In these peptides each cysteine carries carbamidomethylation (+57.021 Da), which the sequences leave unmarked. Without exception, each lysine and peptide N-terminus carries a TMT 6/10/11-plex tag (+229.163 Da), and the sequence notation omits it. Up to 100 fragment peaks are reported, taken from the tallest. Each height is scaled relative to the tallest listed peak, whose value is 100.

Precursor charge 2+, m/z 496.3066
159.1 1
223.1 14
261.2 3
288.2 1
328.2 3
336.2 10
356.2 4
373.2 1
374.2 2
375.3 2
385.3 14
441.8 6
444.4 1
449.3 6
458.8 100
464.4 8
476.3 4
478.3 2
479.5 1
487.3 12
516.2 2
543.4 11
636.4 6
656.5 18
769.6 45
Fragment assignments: [(223.1, "y2 +M[+15.9949]G"), (336.2, "y3 +L"), (449.3, "y4 +L"), (444.4, "b2 +TL"), (543.4, "b3 +V"), (656.5, "b4 +L"), (769.6, "b5 +L"), (487.3, "precursor-H2O^2")]
ID: TLVLLM[+15.9949]G
ID confidence: confident
Mods: oxidation on M6; Calculated monoisotopic mass: 990.5986 Da; Error: +0.0 ppm; Backbone bonds with an ion: 4 of 6; Organism: Homo sapiens

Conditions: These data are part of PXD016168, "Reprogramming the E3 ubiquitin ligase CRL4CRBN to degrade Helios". Organism: Homo sapiens. Experimental condition: run type: fraction series; strain: Jurkat; material: cells; health: T-cell acute lymphoblastic leukemia cell line; time: 4 hours; tmt channels: vehicle (DMSO) x3, ALV1 1 µM, ALV2 1 µM; fraction: 21. The digesting enzyme was trypsin. Run on Orbitrap Fusion Lumos, fragmented with CID. Expect fragment mass errors of up to 0.5 m/z.